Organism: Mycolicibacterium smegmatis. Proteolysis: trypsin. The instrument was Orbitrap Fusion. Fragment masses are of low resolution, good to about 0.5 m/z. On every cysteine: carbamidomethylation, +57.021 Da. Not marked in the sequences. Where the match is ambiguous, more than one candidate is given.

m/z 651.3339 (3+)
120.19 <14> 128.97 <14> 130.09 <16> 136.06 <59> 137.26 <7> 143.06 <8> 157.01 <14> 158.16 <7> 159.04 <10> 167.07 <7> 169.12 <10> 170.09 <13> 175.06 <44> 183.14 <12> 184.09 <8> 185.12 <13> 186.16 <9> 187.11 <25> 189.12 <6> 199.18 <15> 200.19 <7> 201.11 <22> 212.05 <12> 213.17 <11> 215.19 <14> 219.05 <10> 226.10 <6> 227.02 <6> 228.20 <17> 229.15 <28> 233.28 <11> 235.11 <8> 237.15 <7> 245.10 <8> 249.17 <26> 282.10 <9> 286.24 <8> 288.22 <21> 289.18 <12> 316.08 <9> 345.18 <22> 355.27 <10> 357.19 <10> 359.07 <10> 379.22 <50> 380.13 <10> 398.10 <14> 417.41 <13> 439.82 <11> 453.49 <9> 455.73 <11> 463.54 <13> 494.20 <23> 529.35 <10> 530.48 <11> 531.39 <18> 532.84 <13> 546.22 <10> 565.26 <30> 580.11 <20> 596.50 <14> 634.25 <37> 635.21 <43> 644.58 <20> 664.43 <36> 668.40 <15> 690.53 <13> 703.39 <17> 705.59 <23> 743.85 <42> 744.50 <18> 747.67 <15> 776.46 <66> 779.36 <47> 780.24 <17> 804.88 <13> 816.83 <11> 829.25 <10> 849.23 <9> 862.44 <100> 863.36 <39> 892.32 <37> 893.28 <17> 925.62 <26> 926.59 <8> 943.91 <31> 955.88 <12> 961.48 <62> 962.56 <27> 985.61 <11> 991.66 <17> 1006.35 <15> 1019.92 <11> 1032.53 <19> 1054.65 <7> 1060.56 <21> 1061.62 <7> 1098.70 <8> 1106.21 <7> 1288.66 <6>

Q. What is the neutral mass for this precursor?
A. Applying (m/z − 1.00728) × 3 yields 1950.980 Da.

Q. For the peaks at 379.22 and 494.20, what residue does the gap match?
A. The residue matching the gap of 114.98 is aspartate (D), residue mass 115.03.

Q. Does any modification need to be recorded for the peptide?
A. Nope.

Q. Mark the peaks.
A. 175.06 -> y1 +R; 379.22 -> y3 +GF; 494.20 -> y4 +D; 565.26 -> y5 +A; 664.43 -> y6 +V; 779.36 -> y7 +D; 892.32 -> y8 +L; 816.83 -> y15++; 634.25 -> b5; 862.44 -> b7 +LD; 961.48 -> b8 +V; 1060.56 -> b9 +V; 1288.66 -> b11 +LD; 743.85 -> y14-H2O++; 120.19 -> imm(F); 136.06 -> imm(Y); 380.13 -> y3 isotope; 780.24 -> y7 isotope; 863.36 -> b7 isotope; 893.28 -> y8 isotope; 962.56 -> b8 isotope; 1061.62 -> b9 isotope

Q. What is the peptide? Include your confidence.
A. RYQADLDVVLDVADGFR
Estimated confidence: 0.99
Other candidates: none close

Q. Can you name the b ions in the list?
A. b5, b7, b8, b9 and b11.

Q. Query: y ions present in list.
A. y1, y3, y4, y5, y6, y7, y8 and y15.

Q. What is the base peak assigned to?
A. Ion b7 is the peak at m/z 862.44: the first 7 residues (RYQADLD), charge 1+.

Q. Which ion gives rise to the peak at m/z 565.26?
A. The peak at m/z 565.26 is assigned to y5, which represents the last 5 residues (ADGFR), charge 1+.